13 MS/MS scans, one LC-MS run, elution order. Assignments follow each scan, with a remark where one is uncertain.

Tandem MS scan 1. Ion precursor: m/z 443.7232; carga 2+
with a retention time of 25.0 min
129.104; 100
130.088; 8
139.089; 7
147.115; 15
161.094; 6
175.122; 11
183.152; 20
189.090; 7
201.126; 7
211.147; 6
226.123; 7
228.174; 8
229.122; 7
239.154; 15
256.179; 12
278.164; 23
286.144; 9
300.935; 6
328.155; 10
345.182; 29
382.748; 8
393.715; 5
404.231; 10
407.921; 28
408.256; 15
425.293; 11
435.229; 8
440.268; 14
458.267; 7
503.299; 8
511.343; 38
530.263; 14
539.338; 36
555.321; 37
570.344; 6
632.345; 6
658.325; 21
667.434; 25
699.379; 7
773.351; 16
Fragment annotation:
y1	175.122
y4	530.263
y6	658.325
y7	773.351
b2	229.122
b3	286.144
a2	201.126
Match: IDGAPEER
Confidence: likely, 80%

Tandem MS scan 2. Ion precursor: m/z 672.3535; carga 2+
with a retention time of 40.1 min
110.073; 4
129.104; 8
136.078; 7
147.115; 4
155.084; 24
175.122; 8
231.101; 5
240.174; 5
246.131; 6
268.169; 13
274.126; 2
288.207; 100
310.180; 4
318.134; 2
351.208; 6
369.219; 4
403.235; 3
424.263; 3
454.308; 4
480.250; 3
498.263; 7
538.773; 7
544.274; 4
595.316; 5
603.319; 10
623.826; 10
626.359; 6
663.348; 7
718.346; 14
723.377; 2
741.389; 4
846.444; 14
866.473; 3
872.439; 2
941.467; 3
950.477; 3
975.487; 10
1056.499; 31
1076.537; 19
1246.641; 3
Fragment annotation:
y1	175.122
y2	288.207
y3	403.235
y5	603.319
y6	718.346
y7	846.444
y8	975.487
y9	1076.537
y9^2	538.773
y10^2	595.316
y11	1246.641
y11^2	623.826
b2	155.084
b3	268.169
b4	369.219
b5	498.263
b6	626.359
b7	741.389
b9	941.467
b10	1056.499
b4-18	351.208
b5-18	480.250
b7-18	723.377
a3	240.174
parent-18^2	663.348
int. TE	231.101
Match: PGITEKDAEDIR
Confidence: confident, 99%

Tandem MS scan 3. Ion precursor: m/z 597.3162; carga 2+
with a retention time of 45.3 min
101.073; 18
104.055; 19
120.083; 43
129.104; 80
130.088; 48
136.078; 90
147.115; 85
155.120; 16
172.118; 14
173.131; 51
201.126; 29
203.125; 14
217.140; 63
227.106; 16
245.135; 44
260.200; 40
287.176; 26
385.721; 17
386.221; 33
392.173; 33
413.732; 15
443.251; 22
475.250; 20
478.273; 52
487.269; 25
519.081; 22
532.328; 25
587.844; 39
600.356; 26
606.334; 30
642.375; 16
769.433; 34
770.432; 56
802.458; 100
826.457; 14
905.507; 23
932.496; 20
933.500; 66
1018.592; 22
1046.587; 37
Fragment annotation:
y1	147.115
y4	478.273
y6	606.334
y8	802.458
y9^2	475.250
b2	245.135
b3	392.173
y1-18	129.104
y1-17	130.088
y9-64^2	443.251
a2	217.140
M immonium	104.055
F immonium	120.083
Match: MIM(ox)PVGAPSFK
Confidence: likely, 80%
Close rivals: M(ox)IMPVGAPSFK (unlikely, 20%)

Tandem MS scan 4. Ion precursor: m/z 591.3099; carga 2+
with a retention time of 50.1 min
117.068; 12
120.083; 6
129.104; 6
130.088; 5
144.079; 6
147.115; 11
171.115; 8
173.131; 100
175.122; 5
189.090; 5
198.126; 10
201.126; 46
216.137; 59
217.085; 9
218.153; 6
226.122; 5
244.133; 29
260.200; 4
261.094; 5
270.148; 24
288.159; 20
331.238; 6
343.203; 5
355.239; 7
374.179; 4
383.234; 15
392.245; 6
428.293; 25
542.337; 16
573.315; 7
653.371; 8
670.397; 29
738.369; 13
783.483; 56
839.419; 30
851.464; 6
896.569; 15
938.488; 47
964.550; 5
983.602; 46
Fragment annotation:
y1	175.122
y6	738.369
y7	839.419
y8	938.488
b2	244.133
b3	343.203
b2-18	226.122
a1	117.068
a2	216.137
F immonium	120.083
Match: (cam)-SVVTGVEMFR
Confidence: unlikely, 35%

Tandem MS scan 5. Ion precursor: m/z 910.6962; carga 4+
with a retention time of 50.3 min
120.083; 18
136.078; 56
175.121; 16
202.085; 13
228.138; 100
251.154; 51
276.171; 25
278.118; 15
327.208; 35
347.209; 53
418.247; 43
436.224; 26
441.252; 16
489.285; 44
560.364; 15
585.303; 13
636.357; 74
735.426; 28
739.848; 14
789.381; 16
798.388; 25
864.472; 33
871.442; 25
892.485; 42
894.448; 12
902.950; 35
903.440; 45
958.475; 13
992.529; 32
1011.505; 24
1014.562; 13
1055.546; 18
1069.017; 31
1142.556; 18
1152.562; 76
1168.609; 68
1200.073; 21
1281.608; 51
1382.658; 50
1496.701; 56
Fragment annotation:
y1	175.121
y8	871.442
y8^2	436.224
y9	958.475
y11	1168.609
y19^2	1011.505
y20^2	1069.017
y21^2	1142.556
y22^2	1200.073
b2	251.154
b5	560.364
b8	892.485
b9	1055.546
b10^2	585.303
b10-17	1152.562
parent-64^4	894.448
F immonium	120.083
Y immonium	136.078
Match: LHPLVC(cam)TAYNADFDGDQM(ox)AVHVPLSPEAQAEAR with an M+1 precursor
Confidence: probable, 85%

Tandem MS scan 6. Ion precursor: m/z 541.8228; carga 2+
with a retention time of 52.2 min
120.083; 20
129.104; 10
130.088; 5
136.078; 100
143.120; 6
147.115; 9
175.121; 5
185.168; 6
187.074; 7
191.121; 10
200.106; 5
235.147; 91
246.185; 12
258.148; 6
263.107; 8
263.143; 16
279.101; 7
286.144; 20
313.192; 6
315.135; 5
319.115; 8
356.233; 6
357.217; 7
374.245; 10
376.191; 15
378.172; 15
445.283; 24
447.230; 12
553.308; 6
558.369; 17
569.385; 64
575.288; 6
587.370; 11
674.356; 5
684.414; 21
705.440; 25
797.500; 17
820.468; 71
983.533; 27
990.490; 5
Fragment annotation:
y1	175.121
y5	569.385
y6	684.414
y7	797.500
b2	187.074
b3	286.144
a3	258.148
Match: ADVLDPALLR
Confidence: confident, 99%

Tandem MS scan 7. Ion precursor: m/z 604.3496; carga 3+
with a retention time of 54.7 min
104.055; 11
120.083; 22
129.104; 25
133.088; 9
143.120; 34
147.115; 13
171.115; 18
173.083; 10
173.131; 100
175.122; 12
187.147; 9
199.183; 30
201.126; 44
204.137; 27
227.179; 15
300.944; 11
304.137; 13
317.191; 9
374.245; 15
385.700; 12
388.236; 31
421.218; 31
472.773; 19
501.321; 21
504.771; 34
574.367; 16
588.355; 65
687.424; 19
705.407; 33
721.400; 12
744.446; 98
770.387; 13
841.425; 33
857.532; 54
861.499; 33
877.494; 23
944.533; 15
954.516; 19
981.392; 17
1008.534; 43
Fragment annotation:
y1	175.122
y4	388.236
y5	501.321
y6	588.355
y7	687.424
y8	744.446
y9	857.532
b8	770.387
b8^2	385.700
b9	841.425
b9^2	421.218
b10	954.516
Match: N(deam)KGNLGANAILGVSIAAAR
Confidence: possible, 45%
Close rivals: NKGN(deam)LGANAILGVSIAAAR (unlikely, 25%); NKGNLGAN(deam)AILGVSIAAAR (unlikely, 25%)

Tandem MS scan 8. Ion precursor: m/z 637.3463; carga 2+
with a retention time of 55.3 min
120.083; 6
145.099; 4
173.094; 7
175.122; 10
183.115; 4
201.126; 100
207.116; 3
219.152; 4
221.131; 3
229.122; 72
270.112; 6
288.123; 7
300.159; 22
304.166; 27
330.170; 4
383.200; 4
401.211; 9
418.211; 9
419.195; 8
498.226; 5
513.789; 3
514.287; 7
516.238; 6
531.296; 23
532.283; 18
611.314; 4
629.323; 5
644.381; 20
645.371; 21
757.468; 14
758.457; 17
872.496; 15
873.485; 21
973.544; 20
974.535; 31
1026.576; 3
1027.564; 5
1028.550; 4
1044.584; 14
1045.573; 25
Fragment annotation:
y1	175.122
y2	304.166
y3	419.195
y4	532.283
y5	645.371
y6	758.457
y7	873.485
y8	974.535
y9	1045.573
b2	229.122
b3	300.159
b4	401.211
b5	516.238
b6	629.323
y9-18	1027.564
y9-17	1028.550
y9-18^2	514.287
b4-18	383.200
b5-18	498.226
b6-18	611.314
a2	201.126
int. AT-28	145.099
int. AT	173.094
int. ATD-18	270.112
int. ATD	288.123
int. TDL	330.170
Match: DLATDLIIN(deam)ER
Confidence: likely, 70%
Close rivals: DLATDLIINER with an M+1 precursor (unlikely, 25%)

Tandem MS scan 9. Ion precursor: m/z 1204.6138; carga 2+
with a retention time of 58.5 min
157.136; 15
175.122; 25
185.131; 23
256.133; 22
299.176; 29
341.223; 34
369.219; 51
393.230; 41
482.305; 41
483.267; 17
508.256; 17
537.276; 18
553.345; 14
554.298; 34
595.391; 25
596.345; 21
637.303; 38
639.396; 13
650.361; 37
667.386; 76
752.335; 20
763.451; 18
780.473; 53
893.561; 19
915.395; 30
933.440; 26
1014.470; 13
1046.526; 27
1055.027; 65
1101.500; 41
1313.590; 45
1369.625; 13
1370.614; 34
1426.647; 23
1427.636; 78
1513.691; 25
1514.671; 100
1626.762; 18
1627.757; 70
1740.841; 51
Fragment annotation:
y1	175.122
y3	393.230
y4	508.256
y5	637.303
y6	752.335
y7	915.395
y8	1014.470
y9	1101.500
y11	1313.590
y12	1370.614
y13	1427.636
y14	1514.671
y15	1627.757
y16	1740.841
y20^2	1055.027
b2	185.131
b3	299.176
b6	554.298
b7	667.386
b8	780.473
b9	893.561
b6-17	537.276
b7-17	650.361
b8-17	763.451
a2	157.136
a7	639.396
int. PTG	256.133
int. PTGI	369.219
int. PTGII	482.305
int. PTGIIL	595.391
Match: ALNPTGIILSGGPN(deam)SVYDEDAFR with an M+1 precursor
Confidence: probable, 90%

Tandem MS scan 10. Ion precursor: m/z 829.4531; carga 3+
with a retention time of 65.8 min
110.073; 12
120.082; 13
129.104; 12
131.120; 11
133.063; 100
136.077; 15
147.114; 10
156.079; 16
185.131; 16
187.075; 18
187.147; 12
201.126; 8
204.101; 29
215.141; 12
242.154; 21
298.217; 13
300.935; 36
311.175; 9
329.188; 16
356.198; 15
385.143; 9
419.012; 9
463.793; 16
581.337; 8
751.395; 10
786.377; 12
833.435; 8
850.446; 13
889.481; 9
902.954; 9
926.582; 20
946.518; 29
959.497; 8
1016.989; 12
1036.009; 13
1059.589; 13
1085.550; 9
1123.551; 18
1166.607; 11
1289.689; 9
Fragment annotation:
y1	133.063
y2	204.101
y11	1166.607
b2	215.141
b3	329.188
b7	751.395
b8	850.446
b21^2	1085.550
y2-17	187.075
b3-18	311.175
b8-17	833.435
a2	187.147
int. LA	185.131
int. VT	201.126
int. QL	242.154
H immonium	110.073
F immonium	120.082
Match: LTNFGAFVTVNGVDGLVHISQLAN
Confidence: probable, 90%

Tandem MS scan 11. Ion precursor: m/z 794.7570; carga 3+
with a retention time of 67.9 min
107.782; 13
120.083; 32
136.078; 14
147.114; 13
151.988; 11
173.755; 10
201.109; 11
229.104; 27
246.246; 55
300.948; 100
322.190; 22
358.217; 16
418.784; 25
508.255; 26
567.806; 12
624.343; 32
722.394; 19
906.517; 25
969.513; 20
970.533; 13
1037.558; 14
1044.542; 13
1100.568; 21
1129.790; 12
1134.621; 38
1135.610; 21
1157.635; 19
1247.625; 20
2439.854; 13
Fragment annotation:
y2	322.190
y4	508.255
y6	722.394
y8	906.517
y9	1037.558
y10	1134.621
y10^2	567.806
b9	969.513
b10	1100.568
b11	1247.625
F immonium	120.083
Y immonium	136.078
Match: ASVYGHLQIMFPMIATLGEFR with an M+1 precursor
Confidence: probable, 90%

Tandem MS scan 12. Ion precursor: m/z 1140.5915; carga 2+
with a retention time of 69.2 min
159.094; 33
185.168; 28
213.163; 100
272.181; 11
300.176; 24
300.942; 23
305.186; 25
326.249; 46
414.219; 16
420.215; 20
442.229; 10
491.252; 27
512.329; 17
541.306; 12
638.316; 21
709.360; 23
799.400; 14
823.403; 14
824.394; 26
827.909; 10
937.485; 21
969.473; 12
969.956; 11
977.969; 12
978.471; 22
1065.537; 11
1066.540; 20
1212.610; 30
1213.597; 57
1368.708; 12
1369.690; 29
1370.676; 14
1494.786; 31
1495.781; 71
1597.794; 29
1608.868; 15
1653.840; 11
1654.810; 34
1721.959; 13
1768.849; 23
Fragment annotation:
y3	305.186
y4	420.215
y5	491.252
y6	638.316
y7	709.360
y8	824.394
y9	937.485
y11	1213.597
y13	1369.690
y15	1597.794
y15^2	799.400
y16	1654.810
y16^2	827.909
y17	1768.849
y18^2	977.969
b2	213.163
b3	326.249
b4	512.329
a2	185.168
int. IW-28	272.181
int. IW	300.176
int. IWN	414.219
W immonium	159.094
y18^2 isotope	978.471
Match: LVIWNGPMGVFELN(deam)AFADGTK
Confidence: unlikely, 35%

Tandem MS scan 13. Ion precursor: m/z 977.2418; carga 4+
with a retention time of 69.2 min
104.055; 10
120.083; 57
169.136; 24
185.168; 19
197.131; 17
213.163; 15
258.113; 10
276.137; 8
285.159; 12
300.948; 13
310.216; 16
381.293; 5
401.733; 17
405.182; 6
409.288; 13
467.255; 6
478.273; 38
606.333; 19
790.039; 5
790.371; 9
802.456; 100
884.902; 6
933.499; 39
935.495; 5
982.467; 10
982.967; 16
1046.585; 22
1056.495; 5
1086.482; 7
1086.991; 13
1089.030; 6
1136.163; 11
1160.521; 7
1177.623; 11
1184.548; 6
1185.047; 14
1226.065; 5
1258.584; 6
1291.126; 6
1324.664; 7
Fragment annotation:
y4	478.273
y6	606.333
y8	802.456
y8^2	401.733
y9	933.499
y9^2	467.255
y10	1046.585
y11	1177.623
b2	213.163
b3	310.216
b4	409.288
b21^2	1089.030
b24^2	1291.126
a2	185.168
a4	381.293
int. PV-28	169.136
int. PV	197.131
int. QE	258.113
int. FQ	276.137
int. FQE	405.182
M immonium	104.055
F immonium	120.083
Match: VLPVPMMNIIN(deam)GGSHADNSIDFQEFMIMPVGAPSFK with an M+1 precursor
Confidence: possible, 60%
Close rivals: VLPVPMMN(deam)IINGGSHADNSIDFQEFMIMPVGAPSFK with an M+1 precursor (unlikely, 15%); VLPVPMMNIINGGSHADN(deam)SIDFQEFMIMPVGAPSFK with an M+1 precursor (unlikely, 10%)

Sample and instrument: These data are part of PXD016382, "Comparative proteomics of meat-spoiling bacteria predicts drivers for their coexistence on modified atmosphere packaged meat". The sample: material: bacterial cells; medium: meat simulation medium; time: exponential growth phase. Enzyme used for proteolysis: trypsin. Instrument = Q Exactive HF-X; fragmentation = HCD.